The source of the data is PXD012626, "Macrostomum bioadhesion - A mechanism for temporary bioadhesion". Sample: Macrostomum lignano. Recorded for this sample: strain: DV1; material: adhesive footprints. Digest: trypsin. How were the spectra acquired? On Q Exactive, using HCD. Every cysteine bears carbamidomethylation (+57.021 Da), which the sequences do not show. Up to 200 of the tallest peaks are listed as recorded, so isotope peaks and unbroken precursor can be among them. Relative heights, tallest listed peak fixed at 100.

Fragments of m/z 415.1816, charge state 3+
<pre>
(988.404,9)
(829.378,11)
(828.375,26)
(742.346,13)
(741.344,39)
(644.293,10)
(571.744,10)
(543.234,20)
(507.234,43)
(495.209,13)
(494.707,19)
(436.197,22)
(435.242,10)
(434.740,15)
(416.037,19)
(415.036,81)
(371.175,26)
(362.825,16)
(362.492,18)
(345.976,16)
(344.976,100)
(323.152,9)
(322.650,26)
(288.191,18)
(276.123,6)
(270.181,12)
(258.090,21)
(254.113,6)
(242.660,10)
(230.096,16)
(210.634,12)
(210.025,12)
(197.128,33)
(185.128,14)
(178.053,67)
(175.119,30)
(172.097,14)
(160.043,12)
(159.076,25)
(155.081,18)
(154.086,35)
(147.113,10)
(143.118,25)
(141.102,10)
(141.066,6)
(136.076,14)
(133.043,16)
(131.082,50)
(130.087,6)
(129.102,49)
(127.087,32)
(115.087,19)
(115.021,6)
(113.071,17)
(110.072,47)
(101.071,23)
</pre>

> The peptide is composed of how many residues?
Residues: 11.

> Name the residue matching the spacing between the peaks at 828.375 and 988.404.
A residue mass of 160.031, that of cysteine (C) with carbamidomethylation, matches the observed gap of 160.029.

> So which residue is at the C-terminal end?
R, that is, arginine.

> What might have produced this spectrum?
1) TGPCSPHATCR: 99%

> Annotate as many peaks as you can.
175.119 y1, 436.197 y3, 507.234 y4, 644.293 y5, 322.650 y5(2+), 741.344 y6, 371.175 y6(2+), 828.375 y7, 988.404 y8, 494.707 y8(2+), 543.234 y9(2+), 362.492 y9(3+), 571.744 y10(2+), 159.076 b2, 141.066 b2-H2O, 131.082 a2, 110.072 immonium H, 133.043 immonium C(cam), 323.152 y5(2+) iso1, 362.825 y9(3+) iso1, 495.209 y8(2+) iso1, 742.346 y6 iso1, 829.378 y7 iso1